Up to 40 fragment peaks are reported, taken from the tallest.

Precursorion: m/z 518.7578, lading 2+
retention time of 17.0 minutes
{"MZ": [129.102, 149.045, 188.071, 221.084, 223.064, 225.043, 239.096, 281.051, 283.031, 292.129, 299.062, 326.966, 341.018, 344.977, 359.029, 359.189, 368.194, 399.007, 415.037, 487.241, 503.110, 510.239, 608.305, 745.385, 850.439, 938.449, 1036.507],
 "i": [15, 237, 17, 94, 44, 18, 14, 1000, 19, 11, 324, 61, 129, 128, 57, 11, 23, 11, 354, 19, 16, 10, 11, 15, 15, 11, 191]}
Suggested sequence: GENKTSKSW
Confidence: 90%
Modifications: none; Molecular formula: C44H69N13O16; Mass error: +2.4 ppm; Explained intensity: 9%; Bond coverage: 3 of 8; Protein: Lysine-specific demethylase 4C (KDM4C, Q9H3R0); Taxon: Homo sapiens; Residues whose order the peaks leave open: G1-E2, N3-K4, T5-K7, S8-W9
Fragment assignments: 292.129 -> y2; 510.239 -> p-NH3^2; 608.305 -> y5; 745.385 -> b7; 850.439 -> y7; 1036.507 -> p

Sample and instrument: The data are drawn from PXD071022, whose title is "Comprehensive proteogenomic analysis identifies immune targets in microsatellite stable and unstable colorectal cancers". This sample is of Homo sapiens origin. The sample: material: primary tumor tissue (large intestine); clinical group: colorectal adenocarcinoma; extract: HLA class I peptides (W6/32 immunoprecipitation). The spectra come from peptides that were not subjected to protease digestion. The measurements were made on Orbitrap Ascend.